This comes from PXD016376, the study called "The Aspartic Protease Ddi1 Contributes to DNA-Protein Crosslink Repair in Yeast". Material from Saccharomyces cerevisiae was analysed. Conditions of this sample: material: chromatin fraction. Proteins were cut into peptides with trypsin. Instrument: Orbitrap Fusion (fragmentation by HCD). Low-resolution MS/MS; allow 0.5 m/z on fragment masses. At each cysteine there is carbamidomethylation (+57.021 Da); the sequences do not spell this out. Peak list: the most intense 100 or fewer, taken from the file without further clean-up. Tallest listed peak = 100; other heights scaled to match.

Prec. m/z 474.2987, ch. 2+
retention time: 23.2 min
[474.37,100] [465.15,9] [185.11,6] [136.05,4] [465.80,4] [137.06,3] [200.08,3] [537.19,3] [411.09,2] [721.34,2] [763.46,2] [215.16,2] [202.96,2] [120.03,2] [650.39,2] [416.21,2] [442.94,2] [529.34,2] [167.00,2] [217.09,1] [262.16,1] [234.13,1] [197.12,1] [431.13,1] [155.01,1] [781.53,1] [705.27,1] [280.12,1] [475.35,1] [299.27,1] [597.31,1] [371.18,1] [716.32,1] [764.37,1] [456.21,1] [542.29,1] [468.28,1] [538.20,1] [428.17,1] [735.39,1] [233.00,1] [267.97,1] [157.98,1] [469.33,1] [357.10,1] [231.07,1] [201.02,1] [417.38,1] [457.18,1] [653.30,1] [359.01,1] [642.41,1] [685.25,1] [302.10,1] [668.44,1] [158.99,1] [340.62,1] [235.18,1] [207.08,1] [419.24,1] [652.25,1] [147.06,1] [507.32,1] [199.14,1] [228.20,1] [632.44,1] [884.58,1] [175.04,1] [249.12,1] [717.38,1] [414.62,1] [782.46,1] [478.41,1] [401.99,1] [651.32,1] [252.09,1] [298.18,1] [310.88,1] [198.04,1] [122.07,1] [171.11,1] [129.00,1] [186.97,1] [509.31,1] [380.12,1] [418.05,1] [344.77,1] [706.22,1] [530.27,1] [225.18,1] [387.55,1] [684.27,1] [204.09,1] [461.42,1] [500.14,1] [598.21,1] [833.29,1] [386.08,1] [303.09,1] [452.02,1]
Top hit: R[Label:13C(6)15N(4)]LQEILR[Label:13C(6)15N(4)]
Confidence: 98%
Mods: a heavy SILAC label on R1 and a heavy SILAC label on R7
Calculated mass: 946.5827 Da
Bonds covered: 5 of 6
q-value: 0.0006
Protein match: DNA-directed RNA polymerase I subunit RPA190 (RPA190, P10964)
Taxon: Saccharomyces cerevisiae
Precursor neutral mass: 946.583 Da
Order not shown by the fragments: Q3-E4
Marked peaks:
185.11,y1
298.18,y2
668.44,y5
781.53,y6
280.12,b2
537.19,b4
650.39,b5
763.46,b6
262.16,b2-H2O
252.09,a2
509.31,a4
465.15,precursor-H2O^2
538.20,b4 M+1
651.32,b5 M+1
764.37,b6 M+1
782.46,y6 M+1